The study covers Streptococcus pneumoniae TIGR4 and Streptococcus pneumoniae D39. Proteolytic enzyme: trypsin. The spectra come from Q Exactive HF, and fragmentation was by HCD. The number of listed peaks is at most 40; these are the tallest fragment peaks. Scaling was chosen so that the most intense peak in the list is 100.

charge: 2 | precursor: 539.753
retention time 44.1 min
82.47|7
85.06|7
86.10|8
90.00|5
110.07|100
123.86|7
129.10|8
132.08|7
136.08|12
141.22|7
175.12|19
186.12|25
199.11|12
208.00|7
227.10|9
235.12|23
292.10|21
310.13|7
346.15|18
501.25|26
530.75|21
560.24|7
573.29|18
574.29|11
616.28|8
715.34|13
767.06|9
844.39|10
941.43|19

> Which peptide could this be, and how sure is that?
HPEVDYYR
Confidence: almost certain

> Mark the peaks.
110.07 is immonium H; 136.08 is immonium Y; 175.12 is y1; 199.11 is PE-CO internal; 227.10 is PE internal; 235.12 is b2; 346.15 is b3-H2O; 501.25 is y3; 530.75 is prec-H2O(2+); 560.24 is b5-H2O; 616.28 is y4; 715.34 is y5; 844.39 is y6; 941.43 is y7

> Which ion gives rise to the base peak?
For m/z 110.07, the assignment is immonium H: the immonium ion of histidine.

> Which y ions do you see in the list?
y1, y3, y4, y5, y6 and y7.